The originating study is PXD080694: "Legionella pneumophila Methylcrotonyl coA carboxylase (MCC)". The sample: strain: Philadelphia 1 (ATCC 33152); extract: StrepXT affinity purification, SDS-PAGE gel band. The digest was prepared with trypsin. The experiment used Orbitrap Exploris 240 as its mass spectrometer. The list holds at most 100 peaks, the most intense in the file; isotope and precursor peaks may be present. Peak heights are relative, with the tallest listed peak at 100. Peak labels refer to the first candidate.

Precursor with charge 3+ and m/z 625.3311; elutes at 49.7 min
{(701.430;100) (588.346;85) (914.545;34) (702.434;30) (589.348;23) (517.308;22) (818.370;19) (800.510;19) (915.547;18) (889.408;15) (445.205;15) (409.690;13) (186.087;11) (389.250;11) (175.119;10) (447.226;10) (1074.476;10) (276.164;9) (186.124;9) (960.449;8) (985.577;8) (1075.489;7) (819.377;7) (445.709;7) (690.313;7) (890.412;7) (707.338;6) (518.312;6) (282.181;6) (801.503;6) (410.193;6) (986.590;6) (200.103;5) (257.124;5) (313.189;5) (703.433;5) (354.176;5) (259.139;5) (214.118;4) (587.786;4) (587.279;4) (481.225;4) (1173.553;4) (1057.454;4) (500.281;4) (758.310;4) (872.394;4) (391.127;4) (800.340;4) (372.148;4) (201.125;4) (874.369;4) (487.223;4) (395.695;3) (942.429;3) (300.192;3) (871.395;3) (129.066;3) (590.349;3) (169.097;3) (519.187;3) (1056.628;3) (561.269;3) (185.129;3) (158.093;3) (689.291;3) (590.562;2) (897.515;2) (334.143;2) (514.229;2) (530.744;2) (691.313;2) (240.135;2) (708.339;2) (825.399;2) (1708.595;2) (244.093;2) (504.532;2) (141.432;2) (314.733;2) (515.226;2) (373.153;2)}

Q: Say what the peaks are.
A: 701.430 y6; 588.346 y5; 914.545 y8; 702.434 y6 M+1; 589.348 y5 M+1; 517.308 y4; 818.370 b8; 915.547 y8 M+1; 889.408 b9; 186.087 internal AN; 389.250 y3; 175.119 y1; 447.226 b4; 276.164 y2; 186.124 y3-H2O(2+); 960.449 b10; 985.577 y9; 819.377 b8 M+1; 690.313 b7; 890.412 b9 M+1; 518.312 y4 M+1; 282.181 b3-H2O; 200.103 internal QA; 257.124 internal AAN; 313.189 internal LAQ; 703.433 y6 M+2; 259.139 y2-NH3; 214.118 internal NV; 1173.553 b12; 1057.454 b11-NH3; 500.281 y4-NH3; 391.127 internal M[+15.9949]GGE; 372.148 internal GGEQ; 201.125 b2; 942.429 b10-H2O; 300.192 b3; 871.395 b9-H2O; 590.349 y5 M+2; 561.269 b6; 185.129 internal LA; 158.093 y1-NH3; 897.515 y8-NH3; 334.143 internal SVM[+15.9949]; 691.313 b7 M+1; 244.093 internal GGE; 373.153 internal GGEQ M+1

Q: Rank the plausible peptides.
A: {"ISVM[+15.9949]GGEQAANVLAQITR": 0.99}

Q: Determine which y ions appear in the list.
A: y1, y2, y3, y4, y5, y6, y8 and y9.

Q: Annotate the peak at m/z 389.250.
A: m/z 389.250 corresponds to y3, i.e. the last 3 residues (ITR), charge 1+.

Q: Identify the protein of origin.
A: Propionyl CoA carboxylase beta subunit (lpg1827, Q5ZUH1, Legionella pneumophila), residues 442 to 459.

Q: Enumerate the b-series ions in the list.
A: b2, b3, b4, b6, b7, b8, b9, b10 and b12.